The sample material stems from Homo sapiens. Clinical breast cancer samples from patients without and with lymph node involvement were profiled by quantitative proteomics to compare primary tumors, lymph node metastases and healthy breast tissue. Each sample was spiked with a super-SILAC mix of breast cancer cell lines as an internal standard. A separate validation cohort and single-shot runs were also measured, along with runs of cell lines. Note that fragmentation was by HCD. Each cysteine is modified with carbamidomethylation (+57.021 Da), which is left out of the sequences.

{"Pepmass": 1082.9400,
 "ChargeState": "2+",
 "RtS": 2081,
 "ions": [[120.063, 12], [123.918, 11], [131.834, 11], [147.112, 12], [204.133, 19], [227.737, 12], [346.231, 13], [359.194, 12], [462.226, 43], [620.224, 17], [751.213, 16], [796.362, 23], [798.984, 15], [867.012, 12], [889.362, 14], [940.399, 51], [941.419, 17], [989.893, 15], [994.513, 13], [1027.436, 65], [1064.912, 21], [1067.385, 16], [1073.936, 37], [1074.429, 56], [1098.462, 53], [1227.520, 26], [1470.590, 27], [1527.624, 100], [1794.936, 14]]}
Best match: GESGGSYGGGEEASGSGGGYGGGSGK
Estimated confidence: 90%
Chemical formula: C85H125N27O40 | Calculated mass: 2163.8577 Da | Precursor mass error: +3.6 ppm | Cleavages seen: 12 of 25 | Organism: Homo sapiens | Measured neutral mass: 2163.865 Da
Peak annotations: 147.112: y1+; 204.133: y2+; 462.226: y6+; 620.224: b7-H2O+; 796.362: y10+; 889.362: y21++; 940.399: y12+; 989.893: y24++; 1027.436: y13+; 1067.385: b12+; 1073.936: precursor-H2O++; 1074.429: precursor-NH3++; 1098.462: y14+; 1227.520: y15+; 1470.590: y18+; 1527.624: y19+